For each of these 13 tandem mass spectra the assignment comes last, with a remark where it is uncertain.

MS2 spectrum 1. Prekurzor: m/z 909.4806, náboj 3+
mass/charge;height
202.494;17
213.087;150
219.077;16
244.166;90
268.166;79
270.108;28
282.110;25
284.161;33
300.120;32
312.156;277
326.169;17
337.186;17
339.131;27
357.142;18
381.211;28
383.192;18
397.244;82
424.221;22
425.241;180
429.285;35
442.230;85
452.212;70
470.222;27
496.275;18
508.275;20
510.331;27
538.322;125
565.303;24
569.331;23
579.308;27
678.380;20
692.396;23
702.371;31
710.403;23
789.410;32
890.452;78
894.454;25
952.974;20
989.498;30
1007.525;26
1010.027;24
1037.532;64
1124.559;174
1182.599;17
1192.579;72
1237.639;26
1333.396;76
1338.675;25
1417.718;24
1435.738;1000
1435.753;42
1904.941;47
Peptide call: no reliable match

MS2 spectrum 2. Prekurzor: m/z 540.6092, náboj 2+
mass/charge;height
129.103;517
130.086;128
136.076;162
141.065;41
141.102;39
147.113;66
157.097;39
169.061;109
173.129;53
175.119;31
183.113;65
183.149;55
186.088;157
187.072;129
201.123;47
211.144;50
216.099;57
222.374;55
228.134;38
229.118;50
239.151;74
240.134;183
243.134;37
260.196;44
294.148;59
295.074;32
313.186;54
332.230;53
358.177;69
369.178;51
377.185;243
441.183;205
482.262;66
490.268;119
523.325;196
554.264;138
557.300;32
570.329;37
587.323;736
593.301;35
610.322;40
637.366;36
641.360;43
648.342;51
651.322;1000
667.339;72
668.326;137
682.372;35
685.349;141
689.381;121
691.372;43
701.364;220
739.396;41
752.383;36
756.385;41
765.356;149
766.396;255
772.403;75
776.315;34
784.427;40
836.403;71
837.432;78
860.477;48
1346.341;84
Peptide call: unassigned

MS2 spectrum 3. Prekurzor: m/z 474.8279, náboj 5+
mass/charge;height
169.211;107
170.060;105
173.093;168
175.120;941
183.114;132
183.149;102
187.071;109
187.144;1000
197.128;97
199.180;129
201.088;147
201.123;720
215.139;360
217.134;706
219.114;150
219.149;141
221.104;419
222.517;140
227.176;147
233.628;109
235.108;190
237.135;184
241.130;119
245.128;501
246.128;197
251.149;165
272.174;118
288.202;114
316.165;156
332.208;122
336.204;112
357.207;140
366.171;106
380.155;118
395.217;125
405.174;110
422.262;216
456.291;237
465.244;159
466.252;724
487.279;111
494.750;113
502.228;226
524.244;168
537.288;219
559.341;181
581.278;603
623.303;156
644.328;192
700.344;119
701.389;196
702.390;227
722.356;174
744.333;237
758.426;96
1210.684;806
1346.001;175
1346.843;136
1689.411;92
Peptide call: none found

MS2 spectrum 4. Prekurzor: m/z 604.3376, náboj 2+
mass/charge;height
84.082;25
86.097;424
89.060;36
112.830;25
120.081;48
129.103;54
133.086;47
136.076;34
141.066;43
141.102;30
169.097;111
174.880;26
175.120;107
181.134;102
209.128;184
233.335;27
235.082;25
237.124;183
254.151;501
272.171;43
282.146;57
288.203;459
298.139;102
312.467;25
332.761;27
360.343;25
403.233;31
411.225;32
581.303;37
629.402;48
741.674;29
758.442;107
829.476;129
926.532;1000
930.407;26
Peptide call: unknown

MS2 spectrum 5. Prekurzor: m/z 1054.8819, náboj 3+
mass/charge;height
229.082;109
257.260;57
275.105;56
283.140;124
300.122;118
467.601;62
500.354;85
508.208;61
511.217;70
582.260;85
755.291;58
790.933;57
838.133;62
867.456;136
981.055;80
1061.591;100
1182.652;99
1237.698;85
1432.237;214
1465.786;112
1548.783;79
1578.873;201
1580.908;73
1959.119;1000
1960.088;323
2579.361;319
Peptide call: no peptide assigned

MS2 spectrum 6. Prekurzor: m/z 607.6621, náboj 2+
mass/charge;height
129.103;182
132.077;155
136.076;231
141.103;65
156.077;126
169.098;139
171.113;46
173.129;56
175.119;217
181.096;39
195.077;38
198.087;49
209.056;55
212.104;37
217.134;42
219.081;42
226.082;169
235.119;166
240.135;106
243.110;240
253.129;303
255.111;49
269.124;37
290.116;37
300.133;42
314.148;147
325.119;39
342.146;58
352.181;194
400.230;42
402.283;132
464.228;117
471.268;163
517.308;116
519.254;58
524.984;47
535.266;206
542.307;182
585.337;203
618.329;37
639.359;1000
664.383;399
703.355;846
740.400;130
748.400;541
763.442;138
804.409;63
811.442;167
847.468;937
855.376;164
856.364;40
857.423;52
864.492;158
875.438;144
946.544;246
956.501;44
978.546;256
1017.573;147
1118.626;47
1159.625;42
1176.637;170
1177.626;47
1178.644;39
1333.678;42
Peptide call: no reliable match

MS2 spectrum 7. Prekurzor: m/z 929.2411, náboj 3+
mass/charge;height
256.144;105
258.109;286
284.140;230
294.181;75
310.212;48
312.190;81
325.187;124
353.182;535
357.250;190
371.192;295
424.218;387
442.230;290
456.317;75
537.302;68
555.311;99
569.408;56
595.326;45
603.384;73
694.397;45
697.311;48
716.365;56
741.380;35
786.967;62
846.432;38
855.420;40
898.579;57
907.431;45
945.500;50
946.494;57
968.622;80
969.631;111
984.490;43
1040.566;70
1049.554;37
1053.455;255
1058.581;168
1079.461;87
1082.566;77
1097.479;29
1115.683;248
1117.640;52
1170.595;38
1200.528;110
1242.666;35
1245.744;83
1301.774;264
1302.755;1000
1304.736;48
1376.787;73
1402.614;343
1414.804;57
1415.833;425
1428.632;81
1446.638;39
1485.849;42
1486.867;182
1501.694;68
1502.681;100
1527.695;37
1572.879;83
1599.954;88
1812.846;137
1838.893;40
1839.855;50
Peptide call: unassigned

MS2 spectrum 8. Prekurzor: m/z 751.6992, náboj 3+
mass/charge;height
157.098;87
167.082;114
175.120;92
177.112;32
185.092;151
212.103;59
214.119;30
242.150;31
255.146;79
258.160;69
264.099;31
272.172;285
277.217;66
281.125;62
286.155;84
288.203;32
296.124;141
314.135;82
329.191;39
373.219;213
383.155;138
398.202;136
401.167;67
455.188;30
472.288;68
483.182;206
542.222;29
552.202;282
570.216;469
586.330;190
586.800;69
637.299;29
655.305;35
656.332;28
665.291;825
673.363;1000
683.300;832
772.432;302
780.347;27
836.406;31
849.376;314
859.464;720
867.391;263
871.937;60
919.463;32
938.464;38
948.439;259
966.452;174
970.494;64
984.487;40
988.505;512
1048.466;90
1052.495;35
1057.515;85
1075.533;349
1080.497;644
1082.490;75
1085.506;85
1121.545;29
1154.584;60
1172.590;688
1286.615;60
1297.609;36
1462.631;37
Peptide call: no confident match

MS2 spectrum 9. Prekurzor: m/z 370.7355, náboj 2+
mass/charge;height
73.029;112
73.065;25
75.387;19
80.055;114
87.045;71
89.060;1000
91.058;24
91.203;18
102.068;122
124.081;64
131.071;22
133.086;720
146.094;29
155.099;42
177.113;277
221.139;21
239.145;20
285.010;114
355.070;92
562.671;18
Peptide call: unidentified

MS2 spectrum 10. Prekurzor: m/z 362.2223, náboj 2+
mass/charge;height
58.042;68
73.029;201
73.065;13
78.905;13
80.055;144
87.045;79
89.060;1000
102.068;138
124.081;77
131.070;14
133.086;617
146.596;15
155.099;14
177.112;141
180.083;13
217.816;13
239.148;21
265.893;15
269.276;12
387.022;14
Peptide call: unknown

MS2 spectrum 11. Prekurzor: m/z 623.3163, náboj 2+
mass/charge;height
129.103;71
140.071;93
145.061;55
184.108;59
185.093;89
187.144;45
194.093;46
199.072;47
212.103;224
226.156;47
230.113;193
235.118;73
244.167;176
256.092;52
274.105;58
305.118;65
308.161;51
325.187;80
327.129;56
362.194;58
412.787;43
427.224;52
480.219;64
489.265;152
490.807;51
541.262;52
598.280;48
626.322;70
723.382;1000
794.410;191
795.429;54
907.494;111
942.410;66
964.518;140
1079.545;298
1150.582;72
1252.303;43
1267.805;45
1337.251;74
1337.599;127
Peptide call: none found

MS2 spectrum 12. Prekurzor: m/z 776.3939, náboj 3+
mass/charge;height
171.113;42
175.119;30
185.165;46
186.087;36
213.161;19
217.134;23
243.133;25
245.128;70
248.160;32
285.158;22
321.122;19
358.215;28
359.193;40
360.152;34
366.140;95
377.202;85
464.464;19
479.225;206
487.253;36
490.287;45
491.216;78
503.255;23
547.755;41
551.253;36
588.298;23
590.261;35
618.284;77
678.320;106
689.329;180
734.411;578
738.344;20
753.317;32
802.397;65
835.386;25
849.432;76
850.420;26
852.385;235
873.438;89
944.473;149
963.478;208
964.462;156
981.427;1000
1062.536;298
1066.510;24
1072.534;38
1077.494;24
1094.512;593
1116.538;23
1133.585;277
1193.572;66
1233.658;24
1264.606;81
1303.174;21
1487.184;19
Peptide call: unidentified

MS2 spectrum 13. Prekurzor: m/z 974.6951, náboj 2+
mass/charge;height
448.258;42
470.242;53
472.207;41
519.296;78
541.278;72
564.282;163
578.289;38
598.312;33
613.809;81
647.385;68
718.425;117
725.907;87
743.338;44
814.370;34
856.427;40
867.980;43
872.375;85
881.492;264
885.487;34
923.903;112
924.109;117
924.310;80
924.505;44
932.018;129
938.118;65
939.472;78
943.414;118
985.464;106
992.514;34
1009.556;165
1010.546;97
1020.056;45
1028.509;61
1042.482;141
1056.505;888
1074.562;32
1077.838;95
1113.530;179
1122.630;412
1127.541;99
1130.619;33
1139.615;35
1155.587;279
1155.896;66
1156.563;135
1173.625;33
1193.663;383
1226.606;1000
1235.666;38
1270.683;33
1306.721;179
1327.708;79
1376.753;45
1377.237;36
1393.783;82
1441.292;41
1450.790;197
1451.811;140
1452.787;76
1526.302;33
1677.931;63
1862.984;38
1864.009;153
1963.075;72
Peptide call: unidentified

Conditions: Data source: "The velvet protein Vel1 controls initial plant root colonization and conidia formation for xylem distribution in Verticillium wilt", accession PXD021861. Sample organism: Verticillium dahliae JR2. The study characterises the four velvet proteins of the plant-pathogenic fungus Verticillium dahliae (Vel1, Vel2, Vel3, Vos1) in development, secondary metabolism and tomato infection. For the proteomics part, GFP-tagged velvet proteins were affinity-purified from vegetative mycelium with GFP-Trap beads and compared with free GFP and wild-type controls to find interaction partners. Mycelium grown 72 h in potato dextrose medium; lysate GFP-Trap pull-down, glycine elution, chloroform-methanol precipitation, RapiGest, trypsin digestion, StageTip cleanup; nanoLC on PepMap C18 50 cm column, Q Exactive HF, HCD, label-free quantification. Enzyme used for proteolysis: trypsin. Instrument for these spectra: Q Exactive HF. Where isotope peaks gave a fragment's charge, it was converted to its singly charged m/z.